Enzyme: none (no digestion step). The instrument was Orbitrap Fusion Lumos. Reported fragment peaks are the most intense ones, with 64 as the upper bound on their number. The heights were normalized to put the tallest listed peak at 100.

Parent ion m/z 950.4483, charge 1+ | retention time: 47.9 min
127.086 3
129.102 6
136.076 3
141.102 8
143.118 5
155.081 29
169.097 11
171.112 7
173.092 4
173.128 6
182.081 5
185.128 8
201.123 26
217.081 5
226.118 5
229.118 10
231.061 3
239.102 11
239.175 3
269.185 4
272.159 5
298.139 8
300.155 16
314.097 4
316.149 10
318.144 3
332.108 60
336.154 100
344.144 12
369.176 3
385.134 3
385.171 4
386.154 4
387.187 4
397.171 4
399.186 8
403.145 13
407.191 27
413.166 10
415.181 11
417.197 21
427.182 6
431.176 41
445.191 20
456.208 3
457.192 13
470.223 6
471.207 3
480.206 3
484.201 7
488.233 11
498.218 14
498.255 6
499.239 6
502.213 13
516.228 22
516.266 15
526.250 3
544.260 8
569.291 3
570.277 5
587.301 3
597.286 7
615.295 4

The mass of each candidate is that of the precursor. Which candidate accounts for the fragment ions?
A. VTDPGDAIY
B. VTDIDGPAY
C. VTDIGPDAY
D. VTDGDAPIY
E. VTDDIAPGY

E

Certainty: almost certain
Fragment assignments:
ion	m/z
y1+	182.081
y2+	239.102
y3+	336.154
y4+	407.191
b2+	201.123
b3+	316.149
b4+	431.176
b5+	544.260
b6+	615.295
y3-H2O+	318.144
b4-H2O+	413.166
b5-H2O+	526.250
b6-H2O+	597.286
a2+	173.128
a5+	516.266
a6+	587.301
internal APG	226.118
internal DIA	300.155
internal TDD-H2O	314.097
internal TDD	332.108
internal DDI	344.144
internal DDIA	415.181
internal TDDI	445.191
Y immonium	136.076